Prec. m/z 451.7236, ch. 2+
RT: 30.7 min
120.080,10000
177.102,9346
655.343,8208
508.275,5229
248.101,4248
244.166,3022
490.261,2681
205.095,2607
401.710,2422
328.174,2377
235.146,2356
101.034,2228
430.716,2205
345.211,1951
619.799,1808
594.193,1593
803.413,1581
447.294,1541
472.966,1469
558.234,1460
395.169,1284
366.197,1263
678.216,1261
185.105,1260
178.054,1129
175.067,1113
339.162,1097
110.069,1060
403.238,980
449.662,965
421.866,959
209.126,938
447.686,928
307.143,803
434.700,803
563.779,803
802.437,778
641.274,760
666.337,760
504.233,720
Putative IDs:
1) (+43.01)-GFFYTPK	85%
2) another sequence or form	15%
Precursor error: -0.8 ppm
Matched intensity: 52%
Bond coverage: 5 of 6
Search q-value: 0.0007
Precursor neutral mass: 901.433 Da
Annotated peaks: 244.166 (y2); 345.211 (y3); 508.275 (y4); 655.343 (y5); 328.174 (y5^2); 401.710 (y6^2); 101.034 (b1); 248.101 (b2); 395.169 (b3); 558.234 (b4); 490.261 (y4-H2O); 641.274 (b5-H2O); 120.080 (imm. F)

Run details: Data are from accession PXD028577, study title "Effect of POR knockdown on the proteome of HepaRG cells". This one is from Homo sapiens. Sample conditions: strain: HepaRG; material: differentiated HepaRG cells. enzyme=trypsin. Analysis was carried out on 6550 iFunnel Q-TOF LC/MS.